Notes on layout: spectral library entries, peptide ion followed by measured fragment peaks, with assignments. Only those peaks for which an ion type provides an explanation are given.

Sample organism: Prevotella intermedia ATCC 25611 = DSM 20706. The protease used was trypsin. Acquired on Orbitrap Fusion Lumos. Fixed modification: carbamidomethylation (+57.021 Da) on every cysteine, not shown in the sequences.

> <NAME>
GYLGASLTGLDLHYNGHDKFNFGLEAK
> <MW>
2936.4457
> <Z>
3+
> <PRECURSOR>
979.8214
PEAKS
193.097|100 (a2)
1138.556|89 (y20²⁺)
221.092|83 (b2)
1088.034|68 (y19²⁺)
1302.644|68 (y24²⁺)
1238.615|68 (y22²⁺)
136.075|46 (imm Y)
945.468|44 (y16²⁺)
1195.094|39 (y21²⁺)
888.924|38 (y15²⁺)
1294.140|36 (y24-NH3²⁺)
1053.571|34 (y9)
1230.104|33 (y22-NH3²⁺)
1129.548|30 (y20-H2O²⁺)
1639.782|27 (y14)
334.176|27 (b3)
778.409|26 (y7)
664.366|25 (y6)
1776.842|24 (y15)
517.299|24 (y5)
1476.720|24 (y13)
171.113|23 (internal LG)
925.476|21 (y8)
218.150|20 (y2)
329.181|19 (y3-H2O)
1362.681|19 (y12)
1002.980|18 (y17²⁺)
391.197|18 (b4)
1169.603|17 (y10+i)
1293.630|16 (y24-H2O²⁺)
1359.184|16 (y25²⁺)
1059.522|15 (y18²⁺)
1229.602|14 (y22-H2O²⁺)
1274.130|14 (y23²⁺)
820.399|14 (y14²⁺)
1168.595|13 (y10)
347.192|13 (y3)
216.098|13 (internal GAS)
1265.629|13 (y23-NH3²⁺)
242.150|12 (internal LGA)
1079.523|12 (y19-NH3²⁺)
147.113|12 (y1)
549.270|11 (b6)
531.255|11 (b6-H2O)
201.123|10 (y2-NH3)
ID confidence: 0.99

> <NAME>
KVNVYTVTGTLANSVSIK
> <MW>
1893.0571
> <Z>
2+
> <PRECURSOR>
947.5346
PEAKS
586.330|100 (b5-H2O)
939.013|31 (p-NH3²⁺)
1290.724|25 (y13)
1090.605|21 (y11)
1453.786|18 (y14)
989.558|12 (y10)
441.281|11 (b4)
129.102|11 (y1-H2O)
413.286|10 (a4)
424.255|10 (b4-NH3)
1189.679|9 (y12)
804.461|8 (b7)
718.407|8 (y7)
347.228|8 (y3)
647.370|6 (y6)
786.442|5 (b7-H2O)
342.211|5 (b3)
604.342|5 (b5)
147.112|4 (y1)
ID confidence: 0.99

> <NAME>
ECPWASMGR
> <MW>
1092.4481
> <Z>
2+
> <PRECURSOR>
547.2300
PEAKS
804.387|100 (y7)
402.698|47 (y7²⁺)
521.253|39 (y5)
707.334|27 (y6)
175.120|20 (y1)
450.216|17 (y4)
290.082|15 (b2)
102.055|11 (a1)
159.092|9 (imm W)
272.071|8 (b2-H2O)
262.087|7 (a2)
ID confidence: 0.99

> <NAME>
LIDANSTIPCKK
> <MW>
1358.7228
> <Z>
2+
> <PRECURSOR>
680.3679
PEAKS
532.291|100 (y4)
199.180|62 (a2)
1133.559|50 (y10)
947.496|20 (y8)
342.202|20 (b3)
386.185|18 (internal PCK)
227.175|18 (b2)
833.453|17 (y7)
129.102|16 (y1-H2O)
567.284|12 (y10²⁺)
1018.532|12 (y9)
746.422|9 (y6)
258.091|9 (internal PC)
623.825|7 (y11²⁺)
645.373|7 (y5)
147.112|7 (y1)
275.208|6 (y2)
1116.531|6 (y10-NH3)
435.239|6 (y3)
413.238|4 (b4)
558.770|4 (y10-NH3²⁺)
598.803|4 (b11-NH3²⁺)
289.133|4 (internal CK)
474.252|4 (y8²⁺)
300.155|4 (internal IDA)
1115.549|4 (y10-H2O)
130.086|3 (y1-NH3)
414.198|3 (internal IDAN)
671.367|3 (p-H2O²⁺)
697.350|3 (b7-H2O)
527.282|3 (b5)
509.772|3 (y9²⁺)
301.114|3 (internal DAN)
514.281|3 (y4-H2O)
ID confidence: 0.99